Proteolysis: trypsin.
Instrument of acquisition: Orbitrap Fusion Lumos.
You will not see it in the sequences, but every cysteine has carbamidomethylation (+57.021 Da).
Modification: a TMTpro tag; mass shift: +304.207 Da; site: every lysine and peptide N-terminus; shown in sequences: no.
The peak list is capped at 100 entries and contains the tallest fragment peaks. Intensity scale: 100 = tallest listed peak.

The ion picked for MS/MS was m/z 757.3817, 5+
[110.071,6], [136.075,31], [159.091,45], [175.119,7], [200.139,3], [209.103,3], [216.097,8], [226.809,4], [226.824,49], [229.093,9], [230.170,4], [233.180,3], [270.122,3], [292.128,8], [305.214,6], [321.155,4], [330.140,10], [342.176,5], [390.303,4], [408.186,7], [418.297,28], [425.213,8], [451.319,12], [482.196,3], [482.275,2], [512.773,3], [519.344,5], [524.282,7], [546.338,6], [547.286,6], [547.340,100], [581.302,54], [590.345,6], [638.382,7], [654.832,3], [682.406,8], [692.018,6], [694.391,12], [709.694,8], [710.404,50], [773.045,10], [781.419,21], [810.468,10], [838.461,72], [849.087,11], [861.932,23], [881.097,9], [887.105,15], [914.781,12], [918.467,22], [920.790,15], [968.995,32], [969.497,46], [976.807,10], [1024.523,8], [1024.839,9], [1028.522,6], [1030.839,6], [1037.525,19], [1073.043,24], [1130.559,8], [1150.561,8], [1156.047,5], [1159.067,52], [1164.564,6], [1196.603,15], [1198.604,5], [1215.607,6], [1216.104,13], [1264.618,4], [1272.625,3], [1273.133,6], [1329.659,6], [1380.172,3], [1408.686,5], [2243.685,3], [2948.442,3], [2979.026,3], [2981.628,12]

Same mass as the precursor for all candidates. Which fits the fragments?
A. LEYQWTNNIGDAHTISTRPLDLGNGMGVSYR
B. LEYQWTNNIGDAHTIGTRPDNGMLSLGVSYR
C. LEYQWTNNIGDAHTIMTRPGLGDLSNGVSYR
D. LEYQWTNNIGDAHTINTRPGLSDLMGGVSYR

Select B (LEYQWTNNIGDAHTIGTRPDNGMLSLGVSYR). Matched b and y ions per candidate: 22 for A, 25 for B, 22 for C and 22 for D.

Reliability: very high, 99%
Interpreted peaks:
  110.071 H immonium
  136.075 Y immonium
  159.091 W immonium
  175.119 y1
  209.103 internal AH
  216.097 internal TN
  229.093 internal NN
  292.128 internal YQ
  305.214 intact tag
  321.155 y2-NH3
  330.140 internal TNN
  342.176 internal NNI
  390.303 a1
  408.186 y3-NH3
  418.297 b1
  425.213 y3
  519.344 a2
  524.282 y4
  547.340 b2
  581.302 y5
  682.406 a3
  692.018 y19^3
  694.391 y6
  710.404 b3
  773.045 y22^3
  781.419 y7
  810.468 a4
  838.461 b4
  861.932 y16^2
  918.467 y17^2
  968.995 y18^2
  969.497 y18^2 M+1
  1028.522 y19-H2O^2
  1037.525 y19^2
  1073.043 y20^2
  1130.559 y21^2
  1150.561 y22-NH3^2
  1159.067 y22^2
  1196.603 y11
  1215.607 y23^2
  1216.104 y23^2 M+1
  1272.625 y24^2
  1273.133 y24^2 M+1
  1329.659 y25^2
  1380.172 y26^2
  1408.686 y13